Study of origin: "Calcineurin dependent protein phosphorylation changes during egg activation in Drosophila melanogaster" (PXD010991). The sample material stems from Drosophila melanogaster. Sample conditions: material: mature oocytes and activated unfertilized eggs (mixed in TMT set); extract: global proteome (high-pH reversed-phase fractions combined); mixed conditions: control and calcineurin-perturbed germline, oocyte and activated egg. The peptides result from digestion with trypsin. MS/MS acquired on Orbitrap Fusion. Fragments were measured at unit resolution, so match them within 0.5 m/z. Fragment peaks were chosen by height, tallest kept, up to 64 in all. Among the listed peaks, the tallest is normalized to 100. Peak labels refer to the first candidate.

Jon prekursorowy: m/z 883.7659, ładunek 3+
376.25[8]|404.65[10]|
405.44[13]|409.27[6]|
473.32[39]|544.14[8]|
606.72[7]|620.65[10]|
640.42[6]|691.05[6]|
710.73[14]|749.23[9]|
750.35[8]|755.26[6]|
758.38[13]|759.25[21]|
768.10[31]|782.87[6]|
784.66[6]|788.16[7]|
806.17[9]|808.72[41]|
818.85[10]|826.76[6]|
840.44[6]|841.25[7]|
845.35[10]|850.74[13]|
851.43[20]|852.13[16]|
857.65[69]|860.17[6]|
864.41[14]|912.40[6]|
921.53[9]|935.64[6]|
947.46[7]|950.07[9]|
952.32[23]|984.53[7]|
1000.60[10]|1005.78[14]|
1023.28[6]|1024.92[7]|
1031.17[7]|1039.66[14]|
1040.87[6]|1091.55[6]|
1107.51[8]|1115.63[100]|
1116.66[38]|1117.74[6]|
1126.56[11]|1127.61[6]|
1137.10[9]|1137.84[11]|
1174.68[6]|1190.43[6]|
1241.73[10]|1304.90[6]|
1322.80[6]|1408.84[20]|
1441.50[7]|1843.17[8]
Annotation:
- y1, 376.25
- y5^2+, 404.65
- y2, 473.32
- y3, 640.42
- b6, 758.38
- y13^2+, 768.10
- b14^2+, 806.17
- y5, 808.72
- b15-H2O^2+, 840.44
- prec-H3PO4^3+, 851.43
- b17^2+, 921.53
- y7-NH3, 935.64
- y7, 952.32
- b8, 1000.60
- b19^2+, 1005.78
- y8 or y18^2+, 1039.66
- b9, 1115.63
- b9 M+1, 1116.66
- y9, 1126.56
- y9 M+1, 1127.61
- b21^2+, 1137.84
- y10, 1241.73
- b12, 1408.84
Call: [TMT6plex]-GDGISVQNDPPVDSSGSPAS[Phospho]PK[TMT6plex] (99%)
Chemical formula: C103[13C]8H180N27[15N]2O43P
Calculated monoisotopic mass: 2648.2737 Da
Intensity explained: 53%
Bond coverage: 11 of 21
Protein: Tripeptidyl-peptidase 2 (TppII, Q9V6K1)
Protein's organism: Drosophila melanogaster
Measured neutral mass: 2648.276 Da
Order not fixed by the main ion series: G1-V6, Q7-N8, P10-V12, G16-S17, P18-A19